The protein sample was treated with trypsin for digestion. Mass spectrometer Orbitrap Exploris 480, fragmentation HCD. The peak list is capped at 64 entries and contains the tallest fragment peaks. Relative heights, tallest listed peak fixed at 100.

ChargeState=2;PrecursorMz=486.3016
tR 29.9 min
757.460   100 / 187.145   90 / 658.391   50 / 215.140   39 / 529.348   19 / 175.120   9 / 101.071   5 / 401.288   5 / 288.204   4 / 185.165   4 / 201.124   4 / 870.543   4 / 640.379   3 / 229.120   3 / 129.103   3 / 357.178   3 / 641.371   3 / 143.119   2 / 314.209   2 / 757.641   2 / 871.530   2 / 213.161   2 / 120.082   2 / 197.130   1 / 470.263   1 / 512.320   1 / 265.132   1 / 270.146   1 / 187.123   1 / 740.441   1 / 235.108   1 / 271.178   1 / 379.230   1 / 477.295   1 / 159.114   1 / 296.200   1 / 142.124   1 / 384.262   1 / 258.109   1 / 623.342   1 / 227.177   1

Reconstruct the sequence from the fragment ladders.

The precursor ion at m/z 486.3016 carries charge 2+, so its neutral mass is 970.589 Da.

y series, C-terminal end first, starting from the mass of water plus a proton (19.018):
y1 175.120: +156.102 = R
y2 288.204: +113.084 = L/I
y3 401.288: +113.084 = L/I
y4 529.348: +128.060 = Q
y5 658.391: +129.043 = E
y6 757.460: +99.069 = V
y7 870.543: +113.083 = L/I
Between the last y ion and the whole peptide (MH+): 101.05 = T

With a proton (1.007) as the starting point, the b ladder from the N-terminus reads:
b2 215.140: +214.133 = a gap that may be L/I + T (this step gives no order)
b3 314.209: +99.069 = V

We match the spectrum to TLVEQLIR, calculated mass 970.581 Da. Telling L from I takes more than these masses.

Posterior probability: 0.99
Fragment matches: 175.120 -> y1+; 288.204 -> y2+; 401.288 -> y3+; 529.348 -> y4+; 658.391 -> y5+; 757.460 -> y6+; 379.230 -> y6++; 870.543 -> y7+; 215.140 -> b2+; 314.209 -> b3+; 271.178 -> y2-NH3+; 384.262 -> y3-NH3+; 512.320 -> y4-NH3+; 640.379 -> y5-H2O+; 740.441 -> y6-NH3+; 197.130 -> b2-H2O+; 296.200 -> b3-H2O+; 187.145 -> a2+; 477.295 -> precursor-H2O++; 185.165 -> LV-CO internal; 201.124 -> VE-CO internal; 213.161 -> LV internal; 227.177 -> LI internal; 229.120 -> VE internal; 258.109 -> EQ internal; 357.178 -> VEQ internal; 470.263 -> LVEQ internal; 101.071 -> imm. Q